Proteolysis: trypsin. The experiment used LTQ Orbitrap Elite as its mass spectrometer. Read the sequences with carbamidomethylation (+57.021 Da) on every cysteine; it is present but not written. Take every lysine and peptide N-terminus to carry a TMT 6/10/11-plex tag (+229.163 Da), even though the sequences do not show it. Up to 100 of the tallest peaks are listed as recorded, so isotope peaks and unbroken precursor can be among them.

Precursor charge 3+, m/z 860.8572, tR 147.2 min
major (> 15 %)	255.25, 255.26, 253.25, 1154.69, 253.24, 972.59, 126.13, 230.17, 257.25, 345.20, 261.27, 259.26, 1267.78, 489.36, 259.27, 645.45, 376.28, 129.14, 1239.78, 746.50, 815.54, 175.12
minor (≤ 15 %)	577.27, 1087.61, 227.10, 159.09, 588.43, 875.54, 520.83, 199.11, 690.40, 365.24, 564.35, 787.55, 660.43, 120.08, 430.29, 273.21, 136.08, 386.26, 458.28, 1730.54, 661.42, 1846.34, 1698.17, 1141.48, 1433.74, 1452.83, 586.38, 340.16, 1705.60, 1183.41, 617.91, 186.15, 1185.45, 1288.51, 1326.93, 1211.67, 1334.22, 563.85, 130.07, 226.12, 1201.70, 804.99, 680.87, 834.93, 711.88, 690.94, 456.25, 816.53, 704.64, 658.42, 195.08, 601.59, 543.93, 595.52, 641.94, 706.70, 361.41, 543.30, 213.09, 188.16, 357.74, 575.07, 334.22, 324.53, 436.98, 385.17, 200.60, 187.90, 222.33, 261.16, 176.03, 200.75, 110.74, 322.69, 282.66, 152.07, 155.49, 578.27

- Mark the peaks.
  126.13: reporter ion; 129.14: reporter ion; 230.17: cleaved tag; 340.16: int PQN; 345.20: b1; 365.24: y5-NH3(2+); 376.28: y1; 385.17: int PETG; 430.29: a2; 458.28: b2; 489.36: y2; 520.83: b5(2+); 588.43: y3; 645.45: y4; 690.94: b8(2+); 746.50: y5; 787.55: a3; 804.99: b10(2+); 815.54: b3; 875.54: y6; 972.59: y7; 1087.61: y8; 1154.69: b6; 1239.78: a7; 1267.78: b7

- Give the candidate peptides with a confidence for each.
  DIKPQNLLLDPETGVLK 0.99

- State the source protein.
  Glycogen synthase kinase 3 beta (MGAL_10B067063, A0A8B6CP94), residues 179 to 195.

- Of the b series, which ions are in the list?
  b1, b2, b3, b5, b6, b7, b8 and b10.

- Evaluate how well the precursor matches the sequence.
  Taking 860.8575 as the calculated m/z, the error equals -0.3 ppm.

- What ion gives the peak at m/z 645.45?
  The peak at m/z 645.45 is y4: the last 4 residues (GVLK), charge 1+.